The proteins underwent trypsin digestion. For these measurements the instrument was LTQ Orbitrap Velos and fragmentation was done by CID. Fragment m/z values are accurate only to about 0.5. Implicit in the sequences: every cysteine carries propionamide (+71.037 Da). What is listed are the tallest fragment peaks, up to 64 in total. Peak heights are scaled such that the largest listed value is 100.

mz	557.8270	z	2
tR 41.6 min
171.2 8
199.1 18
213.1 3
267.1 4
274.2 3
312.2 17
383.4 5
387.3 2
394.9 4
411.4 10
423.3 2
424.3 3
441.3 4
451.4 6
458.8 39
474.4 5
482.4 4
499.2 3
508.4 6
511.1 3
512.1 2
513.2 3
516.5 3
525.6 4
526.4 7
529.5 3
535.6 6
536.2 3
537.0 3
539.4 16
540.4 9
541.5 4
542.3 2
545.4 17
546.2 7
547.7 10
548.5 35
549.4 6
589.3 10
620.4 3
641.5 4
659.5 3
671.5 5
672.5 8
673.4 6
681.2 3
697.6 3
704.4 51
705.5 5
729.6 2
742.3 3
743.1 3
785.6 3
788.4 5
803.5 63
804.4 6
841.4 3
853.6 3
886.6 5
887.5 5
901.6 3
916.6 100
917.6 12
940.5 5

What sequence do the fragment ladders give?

Given a precursor m/z of 557.8270 and a charge of 2+, the neutral mass equals 1113.639 Da.

y series, read from the C-terminus, starting from water plus a proton (19.018):
y2 274.2: +255.2 = a gap that could be R + V
y3 387.3: +113.1 = L/I
y4 474.4: +87.1 = S
y5 589.3: +114.9 = D
y6 704.4: +115.1 = D
y7 803.5: +99.1 = V
y8 916.6: +113.1 = L/I
From the last y ion up to MH+: 198.0 = a gap that could be P + T, or V + V

b ions, from the N-terminus, starting at a proton (1.007):
b2 199.1: +198.1 = a gap that could be P + T, or V + V
b3 312.2: +113.1 = L/I
b4 411.4: +99.2 = V
b5 526.4: +115.0 = D
b6 641.5: +115.1 = D
b? 940.5: +299.0 = a gap that could be L/I + W
The last b ion falls 156.1 short of MH+ minus water, which corresponds to R

Given the precursor mass, the b ion at 940.5 and the y ion at 274.2 break bonds that are 99.0 apart: V

Result: <198.1>LVDDSLVR, incomplete where a mass is shown. L is written for L/I.

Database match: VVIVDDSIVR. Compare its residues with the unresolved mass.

198.1: VV, 198.137 by calculation
Its calculated mass is 1113.639 Da, and the precursor gives 1113.639.

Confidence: very strong
Annotated peaks: 171.2: a2, 199.1: b2, 274.2: y2, 312.2: b3, 383.4: a4, 387.3: y3, 411.4: b4, 458.8: y8++, 474.4: y4, 526.4: b5, 548.5: prec-H2O++, 589.3: y5, 641.5: b6, 704.4: y6, 705.5: y6 isotope, 803.5: y7, 804.4: y7 isotope, 916.6: y8, 917.6: y8 isotope, 940.5: b9